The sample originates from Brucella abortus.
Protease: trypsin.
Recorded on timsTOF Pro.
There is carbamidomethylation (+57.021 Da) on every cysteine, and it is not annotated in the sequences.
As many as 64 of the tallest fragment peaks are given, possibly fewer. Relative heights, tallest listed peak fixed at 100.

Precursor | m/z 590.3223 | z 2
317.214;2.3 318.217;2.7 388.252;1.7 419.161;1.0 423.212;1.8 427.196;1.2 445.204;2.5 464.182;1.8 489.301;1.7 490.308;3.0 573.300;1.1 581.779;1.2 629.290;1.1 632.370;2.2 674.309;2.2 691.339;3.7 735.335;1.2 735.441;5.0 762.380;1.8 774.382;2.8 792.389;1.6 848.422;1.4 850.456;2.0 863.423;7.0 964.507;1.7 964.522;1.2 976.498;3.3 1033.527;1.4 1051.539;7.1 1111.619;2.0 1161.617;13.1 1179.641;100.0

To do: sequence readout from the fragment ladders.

Precursor: m/z 590.3223; charge: 2+; neutral mass: 1178.630 Da.

Take water plus a proton (19.018) as the start and read the y series from the C-terminus:
y? 317.214: +298.196 = an unassigned stretch
y? 388.252: +71.038 = A
y? 489.301: +101.049 = T
y? 735.441: +246.140 = maybe F + V; order not shown
y? 850.456: +115.015 = D
y? 964.507: +114.051 = N
y? 1051.539: +87.032 = S
From the final y ion to the full peptide (MH+): 128.10 = K

b series, read from the N-terminus, starting from a proton (1.007):
b? 445.204: +444.197 = an unassigned stretch
b? 691.339: +246.135 = maybe F + V; order not shown
b? 792.389: +101.050 = T
b? 863.423: +71.034 = A
b? 976.498: +113.075 = L/I
b? 1033.527: +57.029 = G
Whole peptide (MH+, less water) minus the last b ion: 128.10 = K

These steps get as far as KSND[gap 246.135]TALGK, leaving the gaps open. Mass does not tell L from I, so L stands for either.

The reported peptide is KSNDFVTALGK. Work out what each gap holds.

246.135 = FV (calculated 246.137)
The whole peptide comes to 1178.630 Da, against 1178.630 measured.

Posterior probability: 0.99
Peak annotations: 317.214 y3 | 388.252 y4 | 423.212 b8-H2O(2+) | 427.196 b4-H2O | 445.204 b4 | 489.301 y5 | 674.309 b6-NH3 | 691.339 b6 | 735.441 y7 | 774.382 b7-H2O | 792.389 b7 | 850.456 y8 | 863.423 b8 | 964.507 y9 | 976.498 b9 | 1033.527 b10 | 1051.539 y10 | 1179.641 prec